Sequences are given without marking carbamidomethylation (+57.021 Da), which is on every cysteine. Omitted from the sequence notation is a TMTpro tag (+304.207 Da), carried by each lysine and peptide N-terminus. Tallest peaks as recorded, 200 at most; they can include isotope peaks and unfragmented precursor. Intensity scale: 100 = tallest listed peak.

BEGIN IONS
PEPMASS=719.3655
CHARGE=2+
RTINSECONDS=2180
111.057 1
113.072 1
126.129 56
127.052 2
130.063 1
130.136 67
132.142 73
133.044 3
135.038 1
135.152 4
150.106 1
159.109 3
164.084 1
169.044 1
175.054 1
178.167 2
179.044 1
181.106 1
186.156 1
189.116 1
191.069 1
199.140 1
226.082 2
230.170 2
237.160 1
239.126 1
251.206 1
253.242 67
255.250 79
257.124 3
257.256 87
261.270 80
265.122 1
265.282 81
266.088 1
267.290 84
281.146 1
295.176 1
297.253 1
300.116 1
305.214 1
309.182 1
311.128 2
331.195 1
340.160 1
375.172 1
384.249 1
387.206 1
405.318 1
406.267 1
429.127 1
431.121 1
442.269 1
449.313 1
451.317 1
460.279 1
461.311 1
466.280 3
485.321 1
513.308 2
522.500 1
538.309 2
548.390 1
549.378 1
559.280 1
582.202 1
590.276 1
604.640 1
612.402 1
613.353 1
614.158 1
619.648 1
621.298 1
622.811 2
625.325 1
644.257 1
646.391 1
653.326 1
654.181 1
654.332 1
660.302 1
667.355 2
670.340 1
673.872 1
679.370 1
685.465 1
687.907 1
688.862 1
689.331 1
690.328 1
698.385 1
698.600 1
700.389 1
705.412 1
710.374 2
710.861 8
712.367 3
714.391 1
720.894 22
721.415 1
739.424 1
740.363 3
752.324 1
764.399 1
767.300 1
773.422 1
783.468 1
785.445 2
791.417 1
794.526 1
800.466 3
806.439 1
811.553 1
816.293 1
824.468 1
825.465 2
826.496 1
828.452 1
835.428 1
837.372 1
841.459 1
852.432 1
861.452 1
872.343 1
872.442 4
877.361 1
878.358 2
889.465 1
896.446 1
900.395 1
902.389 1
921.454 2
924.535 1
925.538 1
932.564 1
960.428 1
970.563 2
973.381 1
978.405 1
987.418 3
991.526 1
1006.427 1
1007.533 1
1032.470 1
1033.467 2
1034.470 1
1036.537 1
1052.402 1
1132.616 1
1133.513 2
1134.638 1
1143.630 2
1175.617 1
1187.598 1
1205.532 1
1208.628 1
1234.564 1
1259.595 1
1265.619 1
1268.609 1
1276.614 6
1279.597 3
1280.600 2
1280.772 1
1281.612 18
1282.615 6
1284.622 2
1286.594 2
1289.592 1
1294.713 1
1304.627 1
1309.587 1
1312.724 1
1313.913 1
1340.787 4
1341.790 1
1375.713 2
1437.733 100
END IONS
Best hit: TCSSCSK - fairly confident
Mods: only the fixed ones; Backbone bonds with an ion: 6 of 6; Observed mass: 1436.716 Da
Annotation: y1 = 451.317; y3 = 698.385; y5 = 872.442; y6 = 1032.470; b1 = 406.267; b3 = 653.326; b4 = 740.363; b5 = 900.395; b6 = 987.418; a2 = 538.309; a3 = 625.325; a4 = 712.367; p-H2O++ = 710.374; p-NH3++ = 710.861; p = 1437.733; Imm-C(cam) = 133.044; cleaved tag = 305.214; reporter = 126.129; reporter = 130.136; reporter = 132.142; reporter = 135.152

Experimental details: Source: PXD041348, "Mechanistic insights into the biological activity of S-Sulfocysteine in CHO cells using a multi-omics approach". The sample analysed here came from Cricetulus griseus. The sample: run type: fraction series; strain: CHO-K1 GS; material: cells; extract: tryptic peptides, high pH reversed-phase fraction; fraction: fraction 3. Protein digestion was performed with trypsin. The mass spectrometer was timsTOF Pro.